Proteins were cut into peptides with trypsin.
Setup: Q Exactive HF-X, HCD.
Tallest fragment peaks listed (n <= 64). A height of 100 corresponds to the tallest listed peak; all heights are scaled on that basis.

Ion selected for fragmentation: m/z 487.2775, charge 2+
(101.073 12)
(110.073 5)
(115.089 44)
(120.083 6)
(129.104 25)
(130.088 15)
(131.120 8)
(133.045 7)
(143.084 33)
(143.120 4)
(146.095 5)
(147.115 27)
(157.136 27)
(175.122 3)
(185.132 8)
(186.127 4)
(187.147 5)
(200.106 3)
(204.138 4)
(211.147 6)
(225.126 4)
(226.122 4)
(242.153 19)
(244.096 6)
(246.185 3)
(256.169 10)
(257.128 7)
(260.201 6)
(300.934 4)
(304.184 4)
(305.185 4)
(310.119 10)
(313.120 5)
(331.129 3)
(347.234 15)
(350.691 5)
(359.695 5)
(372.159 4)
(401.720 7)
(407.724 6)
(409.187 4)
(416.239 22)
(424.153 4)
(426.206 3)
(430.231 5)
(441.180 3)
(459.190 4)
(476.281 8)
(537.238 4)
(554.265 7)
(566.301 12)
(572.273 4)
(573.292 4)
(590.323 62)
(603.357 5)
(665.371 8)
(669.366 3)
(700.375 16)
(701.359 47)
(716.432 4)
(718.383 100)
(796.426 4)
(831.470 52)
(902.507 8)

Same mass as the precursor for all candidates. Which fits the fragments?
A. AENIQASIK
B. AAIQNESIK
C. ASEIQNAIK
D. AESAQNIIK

B.

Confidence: very strong, 99%
Peak annotations: y6 at 718.383; y5 at 590.323; y7 at 831.470; y6-NH3 at 701.359; a2 at 115.089; b2 at 143.084; y1 at 147.115; internal AI-CO at 157.136; y1-H2O at 129.104; y7²⁺ at 416.239; internal IQ at 242.153; y6-H2O at 700.375; y1-NH3 at 130.088; y3 at 347.234; imm(Q) at 101.073; b3 at 256.169; y8 at 902.507; y4 at 476.281; internal AI at 185.132; internal NE at 244.096; y7-NH3²⁺ at 407.724; y2 at 260.201; internal NES-H2O at 313.120; y6²⁺ at 359.695; y6-H2O²⁺ at 350.691; internal QNE at 372.159; y5-NH3 at 573.292; internal QNES at 459.190; internal NES at 331.129